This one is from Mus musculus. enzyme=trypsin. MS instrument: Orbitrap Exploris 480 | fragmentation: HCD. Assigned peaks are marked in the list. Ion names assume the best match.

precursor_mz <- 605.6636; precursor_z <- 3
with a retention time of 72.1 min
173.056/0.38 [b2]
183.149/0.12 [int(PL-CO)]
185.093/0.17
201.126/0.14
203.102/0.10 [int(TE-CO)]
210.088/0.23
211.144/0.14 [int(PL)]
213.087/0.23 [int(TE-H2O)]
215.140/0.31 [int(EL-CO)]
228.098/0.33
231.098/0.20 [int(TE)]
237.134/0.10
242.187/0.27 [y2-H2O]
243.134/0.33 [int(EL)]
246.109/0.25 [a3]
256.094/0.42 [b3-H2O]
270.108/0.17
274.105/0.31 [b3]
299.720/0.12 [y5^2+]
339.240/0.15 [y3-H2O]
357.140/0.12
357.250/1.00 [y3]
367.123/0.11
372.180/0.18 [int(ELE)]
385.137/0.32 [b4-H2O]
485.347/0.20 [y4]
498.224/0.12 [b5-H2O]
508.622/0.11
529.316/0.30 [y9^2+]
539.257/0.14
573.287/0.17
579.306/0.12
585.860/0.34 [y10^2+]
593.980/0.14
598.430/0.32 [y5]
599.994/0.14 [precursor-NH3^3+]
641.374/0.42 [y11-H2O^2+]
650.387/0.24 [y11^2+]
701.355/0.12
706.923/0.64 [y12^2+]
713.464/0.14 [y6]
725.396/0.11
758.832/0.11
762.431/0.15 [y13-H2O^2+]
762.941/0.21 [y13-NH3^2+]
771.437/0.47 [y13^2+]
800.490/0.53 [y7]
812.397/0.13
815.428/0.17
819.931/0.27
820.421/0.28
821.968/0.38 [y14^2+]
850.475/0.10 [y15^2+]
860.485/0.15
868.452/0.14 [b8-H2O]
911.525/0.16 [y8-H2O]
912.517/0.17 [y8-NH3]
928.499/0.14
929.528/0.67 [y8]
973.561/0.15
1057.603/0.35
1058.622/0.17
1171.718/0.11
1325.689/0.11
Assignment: DGTELELKESDIKPLK [secure, 99%]
Modified residues: none; Molecular formula: C79H135N19O29; Monoisotopic mass: 1813.9673 Da; Matched intensity: 71%; Bond coverage: 13 of 15; Source protein: Delta(14)-sterol reductase LBR (Lbr, Q3U9G9); Neutral mass: 1813.969 Da; Order not fixed by the main ion series: P14-K16